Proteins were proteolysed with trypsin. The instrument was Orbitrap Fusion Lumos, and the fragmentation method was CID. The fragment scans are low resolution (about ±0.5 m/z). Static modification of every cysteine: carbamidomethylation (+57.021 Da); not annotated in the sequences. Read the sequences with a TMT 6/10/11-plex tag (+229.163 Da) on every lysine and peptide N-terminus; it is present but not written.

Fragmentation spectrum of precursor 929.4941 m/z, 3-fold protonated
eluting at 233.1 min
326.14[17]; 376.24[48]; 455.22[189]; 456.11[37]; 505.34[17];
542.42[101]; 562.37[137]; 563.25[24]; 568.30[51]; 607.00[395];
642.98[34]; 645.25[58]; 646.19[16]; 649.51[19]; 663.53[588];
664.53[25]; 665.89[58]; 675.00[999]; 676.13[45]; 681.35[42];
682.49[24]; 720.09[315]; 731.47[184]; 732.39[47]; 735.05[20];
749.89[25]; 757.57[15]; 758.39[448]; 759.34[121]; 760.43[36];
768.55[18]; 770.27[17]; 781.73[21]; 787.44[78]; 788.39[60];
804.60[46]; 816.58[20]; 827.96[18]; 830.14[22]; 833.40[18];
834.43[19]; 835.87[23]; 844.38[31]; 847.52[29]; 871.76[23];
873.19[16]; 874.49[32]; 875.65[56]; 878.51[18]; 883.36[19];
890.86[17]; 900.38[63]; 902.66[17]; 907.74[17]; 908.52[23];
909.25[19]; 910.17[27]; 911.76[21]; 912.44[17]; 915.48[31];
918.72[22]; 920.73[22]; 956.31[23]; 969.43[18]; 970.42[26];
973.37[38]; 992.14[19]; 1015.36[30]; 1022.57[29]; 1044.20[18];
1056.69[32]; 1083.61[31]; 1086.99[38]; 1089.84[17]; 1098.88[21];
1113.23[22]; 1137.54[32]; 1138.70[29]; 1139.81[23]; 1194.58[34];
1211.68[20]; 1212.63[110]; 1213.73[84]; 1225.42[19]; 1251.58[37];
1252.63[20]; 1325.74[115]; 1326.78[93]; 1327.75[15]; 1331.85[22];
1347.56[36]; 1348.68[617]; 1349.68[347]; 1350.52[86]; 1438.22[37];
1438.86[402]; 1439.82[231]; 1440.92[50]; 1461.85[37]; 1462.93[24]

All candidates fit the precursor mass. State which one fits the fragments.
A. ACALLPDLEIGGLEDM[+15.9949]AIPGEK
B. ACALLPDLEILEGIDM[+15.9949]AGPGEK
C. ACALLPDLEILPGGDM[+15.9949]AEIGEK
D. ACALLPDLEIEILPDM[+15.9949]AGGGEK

C (ACALLPDLEILPGGDM[+15.9949]AEIGEK). b and y ion matches: 16 for A, 18 for B, 23 for C and 15 for D.

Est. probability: 0.99
Peak identities: [(675.00, "y11++"), (1348.68, "y11"), (663.53, "b10++"), (758.39, "b5"), (1438.86, "b11"), (607.00, "b9++"), (1349.68, "y11 13C"), (720.09, "b11++"), (1439.82, "b11 13C"), (731.47, "y12++"), (562.37, "y3"), (759.34, "b5 13C"), (1325.74, "b10"), (1212.63, "b9"), (542.42, "b8++"), (1326.78, "b10 13C"), (1213.73, "b9 13C"), (787.44, "y5-NH3"), (875.65, "y6"), (376.24, "y1"), (804.60, "y5"), (1251.58, "y10"), (1461.85, "y12"), (1194.58, "y9"), (1056.69, "b18++"), (1137.54, "y8"), (1083.61, "b8"), (1022.57, "y7"), (563.25, "y3 13C"), (1462.93, "y12 13C"), (1113.23, "b19++"), (1252.63, "y10 13C")]